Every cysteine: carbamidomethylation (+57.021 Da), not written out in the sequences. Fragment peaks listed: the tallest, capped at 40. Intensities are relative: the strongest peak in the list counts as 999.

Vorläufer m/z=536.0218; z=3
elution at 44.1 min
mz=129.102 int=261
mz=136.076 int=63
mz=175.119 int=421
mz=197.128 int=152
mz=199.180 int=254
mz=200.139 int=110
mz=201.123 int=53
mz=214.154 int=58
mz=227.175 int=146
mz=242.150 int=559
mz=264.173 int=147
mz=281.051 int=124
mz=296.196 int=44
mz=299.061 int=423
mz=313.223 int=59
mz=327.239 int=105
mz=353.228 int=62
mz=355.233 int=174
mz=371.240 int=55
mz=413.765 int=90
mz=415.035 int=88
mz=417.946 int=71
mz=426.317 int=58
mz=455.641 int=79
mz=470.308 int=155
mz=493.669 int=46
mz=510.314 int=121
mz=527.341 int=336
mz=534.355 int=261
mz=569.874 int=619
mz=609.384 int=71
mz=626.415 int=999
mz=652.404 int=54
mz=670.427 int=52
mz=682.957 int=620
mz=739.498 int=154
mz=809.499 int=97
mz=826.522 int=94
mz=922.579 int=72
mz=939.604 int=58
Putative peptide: GAIILAKLSIVPVRR (0.98)
Calculated monoisotopic mass: 1605.0454 Da; Precursor error: -1.1 ppm; Protein match: Small ribosomal subunit protein uS5 (RPS2, P15880); Position in protein: 153-167; Organism: Homo sapiens; Measured neutral mass: 1605.044 Da
Peaks accounted for:
175.119 → y1
197.128 → internal VP
199.180 → internal II-CO
200.139 → internal AK
201.123 → internal LS
214.154 → a3
227.175 → internal II
242.150 → b3
264.173 → y4++
296.196 → internal VPV
313.223 → internal LAK
327.239 → a4
353.228 → internal PVR
355.233 → b4
413.765 → y7++
455.641 → y12+++
470.308 → y8++
510.314 → y4-NH3
527.341 → y4
534.355 → y9++
569.874 → y10++
609.384 → y5-NH3
682.957 → y12++
739.498 → y6
809.499 → y7-NH3
826.522 → y7
922.579 → y8-NH3
939.604 → y8

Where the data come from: Taxonomy: Homo sapiens. Proteins were subjected to digestion with trypsin. Frag. method: HCD.